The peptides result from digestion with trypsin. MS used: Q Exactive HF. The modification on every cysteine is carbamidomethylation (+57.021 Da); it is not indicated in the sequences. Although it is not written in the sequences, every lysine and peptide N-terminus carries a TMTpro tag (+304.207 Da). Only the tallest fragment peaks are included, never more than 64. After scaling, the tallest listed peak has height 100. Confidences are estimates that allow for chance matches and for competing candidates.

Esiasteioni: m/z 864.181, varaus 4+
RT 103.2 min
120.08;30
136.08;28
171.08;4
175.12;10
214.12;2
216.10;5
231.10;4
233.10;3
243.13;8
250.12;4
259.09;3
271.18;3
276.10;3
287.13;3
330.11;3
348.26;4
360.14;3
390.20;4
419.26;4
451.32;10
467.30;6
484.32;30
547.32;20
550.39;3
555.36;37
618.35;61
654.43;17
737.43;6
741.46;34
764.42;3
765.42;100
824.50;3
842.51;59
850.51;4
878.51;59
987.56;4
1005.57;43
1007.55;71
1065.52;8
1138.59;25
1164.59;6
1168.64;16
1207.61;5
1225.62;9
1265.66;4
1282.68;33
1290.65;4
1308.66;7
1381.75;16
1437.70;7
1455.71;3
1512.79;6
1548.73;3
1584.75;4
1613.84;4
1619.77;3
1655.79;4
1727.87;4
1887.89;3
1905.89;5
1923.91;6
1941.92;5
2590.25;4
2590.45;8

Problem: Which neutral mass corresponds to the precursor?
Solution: 3452.695 Da [(m/z − 1.00728) × 4].

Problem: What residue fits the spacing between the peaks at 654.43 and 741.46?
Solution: Spacing 87.03 -> serine (S), residue mass 87.03.

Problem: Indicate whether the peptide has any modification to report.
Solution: Modifications to report: none.

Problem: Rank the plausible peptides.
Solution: NQAFIEMSTEEAANTMVNYYTSVAPVLR
Assignment confidence: 99%

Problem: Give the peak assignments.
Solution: y(1) = 175.12; y(4) = 484.32; y(5) = 555.36; y(6) = 654.43; y(7) = 741.46; y(8) = 842.51; y(9) = 1005.57; y(10) = 1168.64; y(11) = 1282.68; y(12) = 1381.75; y(13) = 1512.79; y(14) = 1613.84; y(15) = 1727.87; b(1) = 419.26; b(2) = 547.32; b(3) = 618.35; b(4) = 765.42; b(5) = 878.51; b(6) = 1007.55; b(7) = 1138.59; b(8) = 1225.62; b(10) = 1455.71; b(11) = 1584.75; b(12) = 1655.79; b(15) = 1941.92; y(2)-NH3 = 271.18; y(4)-NH3 = 467.30; y(8)-H2O = 824.50; y(9)-H2O = 987.56; y(11)-NH3 = 1265.66; b(8)-H2O = 1207.61; b(9)-H2O = 1308.66; b(10)-H2O = 1437.70; b(15)-H2O = 1923.91; a(4) = 737.43; a(5) = 850.51; internal VN = 214.12; internal NT = 216.10; internal TE = 231.10; internal TM = 233.10; internal IE = 243.13; internal EE = 259.09; internal ANT = 287.13; internal TEE = 360.14; internal FIE = 390.20; F immonium = 120.08; Y immonium = 136.08

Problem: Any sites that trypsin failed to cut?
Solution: No missed sites.

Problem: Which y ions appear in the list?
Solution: y1, y4, y5, y6, y7, y8, y9, y10, y11, y12, y13, y14 and y15.

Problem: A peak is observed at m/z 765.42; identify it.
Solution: The ion b(4) accounts for m/z 765.42: the first 4 residues (NQAF), charge 1+.

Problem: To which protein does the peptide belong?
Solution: Polypyrimidine tract-binding protein 1 (Ptbp1, Q00438), residues 94 to 121.